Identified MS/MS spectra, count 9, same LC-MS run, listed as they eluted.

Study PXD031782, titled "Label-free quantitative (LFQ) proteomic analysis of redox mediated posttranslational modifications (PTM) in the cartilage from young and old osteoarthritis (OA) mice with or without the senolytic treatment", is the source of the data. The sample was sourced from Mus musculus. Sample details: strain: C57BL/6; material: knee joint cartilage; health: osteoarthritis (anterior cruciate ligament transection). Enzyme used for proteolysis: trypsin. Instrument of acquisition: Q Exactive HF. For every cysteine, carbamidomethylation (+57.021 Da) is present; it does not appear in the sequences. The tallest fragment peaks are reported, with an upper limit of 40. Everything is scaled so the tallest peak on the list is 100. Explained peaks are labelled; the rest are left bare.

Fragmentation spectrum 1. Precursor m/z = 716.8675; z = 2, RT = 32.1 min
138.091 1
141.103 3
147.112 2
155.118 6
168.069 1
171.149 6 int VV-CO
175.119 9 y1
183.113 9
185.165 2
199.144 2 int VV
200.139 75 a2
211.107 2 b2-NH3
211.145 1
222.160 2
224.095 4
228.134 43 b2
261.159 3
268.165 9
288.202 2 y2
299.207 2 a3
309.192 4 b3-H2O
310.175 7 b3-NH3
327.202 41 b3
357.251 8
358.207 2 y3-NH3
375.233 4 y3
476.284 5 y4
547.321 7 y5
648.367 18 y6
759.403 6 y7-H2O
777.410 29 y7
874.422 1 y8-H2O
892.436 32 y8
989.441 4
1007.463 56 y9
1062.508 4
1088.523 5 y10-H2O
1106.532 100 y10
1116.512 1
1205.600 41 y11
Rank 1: NLVVDDETATSLR, secure

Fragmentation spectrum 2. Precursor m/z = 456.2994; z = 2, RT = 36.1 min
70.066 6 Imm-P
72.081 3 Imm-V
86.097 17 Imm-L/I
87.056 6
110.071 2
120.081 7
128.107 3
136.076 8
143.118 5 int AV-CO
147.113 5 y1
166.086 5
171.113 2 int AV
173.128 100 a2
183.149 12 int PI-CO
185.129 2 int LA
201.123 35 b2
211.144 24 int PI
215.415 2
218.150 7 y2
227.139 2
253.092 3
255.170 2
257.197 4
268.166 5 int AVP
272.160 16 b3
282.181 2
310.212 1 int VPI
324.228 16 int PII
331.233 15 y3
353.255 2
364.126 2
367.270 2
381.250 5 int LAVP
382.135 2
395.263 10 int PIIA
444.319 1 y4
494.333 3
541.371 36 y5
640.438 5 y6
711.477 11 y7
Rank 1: SLAVPIIAK, secure

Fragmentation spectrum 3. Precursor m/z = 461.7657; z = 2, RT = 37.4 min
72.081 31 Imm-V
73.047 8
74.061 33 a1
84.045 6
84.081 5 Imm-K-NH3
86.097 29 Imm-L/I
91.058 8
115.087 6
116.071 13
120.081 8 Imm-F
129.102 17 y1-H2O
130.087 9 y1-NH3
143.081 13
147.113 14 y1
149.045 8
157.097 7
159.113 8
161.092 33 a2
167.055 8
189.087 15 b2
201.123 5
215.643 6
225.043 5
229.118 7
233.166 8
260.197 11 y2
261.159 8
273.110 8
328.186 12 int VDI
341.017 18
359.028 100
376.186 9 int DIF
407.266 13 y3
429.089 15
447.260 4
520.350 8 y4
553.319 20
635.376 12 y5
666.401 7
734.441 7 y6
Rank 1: TSVDIFIK, secure

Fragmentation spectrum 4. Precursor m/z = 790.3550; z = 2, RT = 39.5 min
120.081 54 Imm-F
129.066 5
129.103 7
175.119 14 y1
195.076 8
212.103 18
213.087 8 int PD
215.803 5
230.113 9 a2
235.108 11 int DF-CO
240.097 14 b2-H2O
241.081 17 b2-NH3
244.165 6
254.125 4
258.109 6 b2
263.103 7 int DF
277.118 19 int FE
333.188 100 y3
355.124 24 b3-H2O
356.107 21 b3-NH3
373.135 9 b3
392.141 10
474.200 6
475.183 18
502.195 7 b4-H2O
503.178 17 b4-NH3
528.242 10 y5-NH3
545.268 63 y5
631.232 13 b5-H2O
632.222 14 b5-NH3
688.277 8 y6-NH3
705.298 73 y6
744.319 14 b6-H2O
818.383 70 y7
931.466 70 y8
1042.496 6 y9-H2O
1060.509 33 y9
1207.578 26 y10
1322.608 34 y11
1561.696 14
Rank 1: QEDFELLCPDGTR, secure

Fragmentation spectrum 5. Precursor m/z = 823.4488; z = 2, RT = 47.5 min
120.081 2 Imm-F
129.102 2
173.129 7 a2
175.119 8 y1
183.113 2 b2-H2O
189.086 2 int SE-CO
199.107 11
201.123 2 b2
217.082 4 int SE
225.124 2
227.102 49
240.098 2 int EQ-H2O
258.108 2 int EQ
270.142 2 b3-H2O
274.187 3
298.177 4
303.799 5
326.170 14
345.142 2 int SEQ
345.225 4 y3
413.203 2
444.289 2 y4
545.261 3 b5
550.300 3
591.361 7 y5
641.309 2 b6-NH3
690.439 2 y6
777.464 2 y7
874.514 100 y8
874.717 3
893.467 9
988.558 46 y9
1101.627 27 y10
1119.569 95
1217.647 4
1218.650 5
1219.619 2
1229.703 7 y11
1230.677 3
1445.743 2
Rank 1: LSSEQLNPSVFVGLR, secure
Probably mixed in: SLPEVPETIEFEVR (2+, m/z 822.93): y2 274.187, b3 298.177, y4 550.300, y7 893.467, y9 1119.569

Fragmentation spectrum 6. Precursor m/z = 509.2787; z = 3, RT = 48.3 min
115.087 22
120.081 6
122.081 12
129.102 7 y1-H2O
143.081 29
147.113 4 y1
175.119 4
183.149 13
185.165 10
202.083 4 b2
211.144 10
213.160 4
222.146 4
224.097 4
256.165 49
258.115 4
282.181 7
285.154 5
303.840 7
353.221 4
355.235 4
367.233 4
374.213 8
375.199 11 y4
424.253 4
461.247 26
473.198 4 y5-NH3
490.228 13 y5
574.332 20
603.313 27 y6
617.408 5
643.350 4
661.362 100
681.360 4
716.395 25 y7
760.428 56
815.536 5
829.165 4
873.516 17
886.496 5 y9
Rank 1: NSEPLVGIILDNGGK, secure

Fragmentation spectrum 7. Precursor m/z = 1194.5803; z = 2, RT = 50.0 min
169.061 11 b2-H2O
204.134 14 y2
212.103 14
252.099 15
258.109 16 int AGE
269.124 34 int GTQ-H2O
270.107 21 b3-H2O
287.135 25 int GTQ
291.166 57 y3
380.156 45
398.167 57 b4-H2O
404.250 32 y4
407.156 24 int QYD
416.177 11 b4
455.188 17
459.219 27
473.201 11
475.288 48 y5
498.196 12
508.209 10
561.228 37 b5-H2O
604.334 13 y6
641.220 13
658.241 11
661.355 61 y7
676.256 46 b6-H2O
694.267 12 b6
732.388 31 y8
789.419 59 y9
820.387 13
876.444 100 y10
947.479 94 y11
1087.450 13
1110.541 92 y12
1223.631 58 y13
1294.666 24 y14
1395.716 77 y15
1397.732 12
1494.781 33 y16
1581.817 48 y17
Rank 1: EGTQYDLSVTALYASGAGEALSGK, secure

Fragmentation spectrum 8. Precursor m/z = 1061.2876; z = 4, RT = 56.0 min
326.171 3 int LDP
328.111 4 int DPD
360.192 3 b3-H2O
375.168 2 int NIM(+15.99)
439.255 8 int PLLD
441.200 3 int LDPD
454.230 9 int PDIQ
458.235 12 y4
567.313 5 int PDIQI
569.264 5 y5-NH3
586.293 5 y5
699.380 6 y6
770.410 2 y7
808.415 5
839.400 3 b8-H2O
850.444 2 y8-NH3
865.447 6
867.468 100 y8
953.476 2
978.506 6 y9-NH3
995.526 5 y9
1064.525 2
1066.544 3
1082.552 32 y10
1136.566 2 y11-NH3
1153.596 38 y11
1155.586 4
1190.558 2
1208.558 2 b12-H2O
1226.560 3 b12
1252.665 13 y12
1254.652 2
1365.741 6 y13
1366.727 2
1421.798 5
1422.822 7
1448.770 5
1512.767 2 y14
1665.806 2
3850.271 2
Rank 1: YTLSYTAGPQGSPLLDPDIQITGNNIM(+15.99)LVASQPALQGPER, probable

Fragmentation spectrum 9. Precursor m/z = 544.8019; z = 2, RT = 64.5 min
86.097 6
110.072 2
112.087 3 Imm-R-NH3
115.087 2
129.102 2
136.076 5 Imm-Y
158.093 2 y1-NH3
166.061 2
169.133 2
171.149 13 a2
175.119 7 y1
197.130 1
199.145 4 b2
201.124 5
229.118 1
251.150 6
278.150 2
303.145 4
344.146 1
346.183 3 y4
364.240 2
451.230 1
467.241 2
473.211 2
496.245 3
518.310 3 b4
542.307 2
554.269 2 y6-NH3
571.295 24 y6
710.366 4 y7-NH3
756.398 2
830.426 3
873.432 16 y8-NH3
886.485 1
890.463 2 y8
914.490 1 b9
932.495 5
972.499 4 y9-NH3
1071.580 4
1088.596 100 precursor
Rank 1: VVYRPQGGGR, probable